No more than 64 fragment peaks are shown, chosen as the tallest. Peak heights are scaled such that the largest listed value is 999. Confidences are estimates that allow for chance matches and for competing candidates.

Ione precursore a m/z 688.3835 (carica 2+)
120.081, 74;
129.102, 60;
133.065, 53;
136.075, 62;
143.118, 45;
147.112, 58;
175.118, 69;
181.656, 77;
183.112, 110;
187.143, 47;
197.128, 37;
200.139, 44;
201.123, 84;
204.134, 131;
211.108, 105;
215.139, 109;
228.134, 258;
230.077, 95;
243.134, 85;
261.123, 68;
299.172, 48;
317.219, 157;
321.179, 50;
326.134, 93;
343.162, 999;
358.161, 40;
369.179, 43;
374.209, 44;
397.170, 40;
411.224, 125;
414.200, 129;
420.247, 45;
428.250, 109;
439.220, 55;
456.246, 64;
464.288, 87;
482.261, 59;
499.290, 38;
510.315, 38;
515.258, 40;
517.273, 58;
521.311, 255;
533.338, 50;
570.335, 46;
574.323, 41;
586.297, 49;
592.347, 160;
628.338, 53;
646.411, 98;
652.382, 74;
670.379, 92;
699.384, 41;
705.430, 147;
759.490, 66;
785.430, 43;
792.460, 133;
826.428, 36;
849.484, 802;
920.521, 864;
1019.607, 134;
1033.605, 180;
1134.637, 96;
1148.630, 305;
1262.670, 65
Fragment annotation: y1 +K at 147.112, y2 +G at 204.134, y3 +L at 317.219, y4 +F at 464.288, y5 +G at 521.311, y6 +A at 592.347, y7 +L at 705.430, y8 +S at 792.460, y9 +G at 849.484, y10 +A at 920.521, y11 +L at 1033.605, y12 +D at 1148.630, y13 +N at 1262.670, b2 +LN at 228.134, b3 +D at 343.162, b4 +L at 456.246, y1-H2O at 129.102, b2-NH3 at 211.108, b3-NH3 at 326.134, b4-NH3 at 439.220, a2 at 200.139, a4 at 428.250, internal-SL-H2O at 183.112, internal-SL at 201.123, internal-ND at 230.077, internal-NDLA at 414.200, imm(F) at 120.081
Likeliest peptide: LNDLAGSLAGFLGK, 99%
Modifications: none
Chemical formula: C62H102N16O19
Calculated monoisotopic mass: 1374.7507 Da
Precursor mass error: +1.3 ppm
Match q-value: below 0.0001
Species: Mycobacterium tuberculosis
Order not fixed by the main ion series: none

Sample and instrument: The sample was prepared from Mycobacterium tuberculosis H37Rv. Proteolysis was carried out with trypsin. Instrument | Orbitrap Eclipse.